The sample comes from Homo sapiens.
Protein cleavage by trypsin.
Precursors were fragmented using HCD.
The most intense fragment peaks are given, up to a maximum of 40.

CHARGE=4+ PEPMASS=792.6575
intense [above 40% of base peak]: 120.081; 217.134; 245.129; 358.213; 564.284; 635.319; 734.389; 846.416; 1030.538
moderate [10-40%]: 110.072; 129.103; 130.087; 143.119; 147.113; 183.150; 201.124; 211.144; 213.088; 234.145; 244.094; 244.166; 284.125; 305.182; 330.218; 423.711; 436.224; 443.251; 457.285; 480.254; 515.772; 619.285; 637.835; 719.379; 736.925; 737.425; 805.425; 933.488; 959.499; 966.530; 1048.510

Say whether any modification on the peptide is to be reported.
Yes. Present: oxidation on M4.

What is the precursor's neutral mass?
Neutral mass = 4 × (m/z − 1.00728) = 3166.601 Da.

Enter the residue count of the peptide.
Residues: 31.

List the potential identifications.
RVSM(ox)ELGGLAPFIVFDSANVDQAVAGAMASK
Chance of being right: 99%

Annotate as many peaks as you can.
mz,ion
120.081,imm. F
129.103,y1-18
130.087,y1-17
147.113,y1
234.145,y2
244.094,internal DQ
245.129,y5-18^2
305.182,y3
358.213,internal PFI
423.711,b8^2
436.224,y4
457.285,internal PFIV
480.254,b9^2
515.772,b10^2
564.284,y6
619.285,b5
635.319,y7
637.835,b12^2
719.379,internal PFIVFD
734.389,y8
805.425,y9
846.416,b8
933.488,y10
959.499,b9
1030.538,b10
1048.510,y11

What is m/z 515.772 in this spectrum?
The ion b10^2 gives the peak at m/z 515.772; it corresponds to the first 10 residues (RVSMELGGLA), charge 2+.

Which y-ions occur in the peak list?
y1, y2, y3, y4, y6, y7, y8, y9, y10 and y11.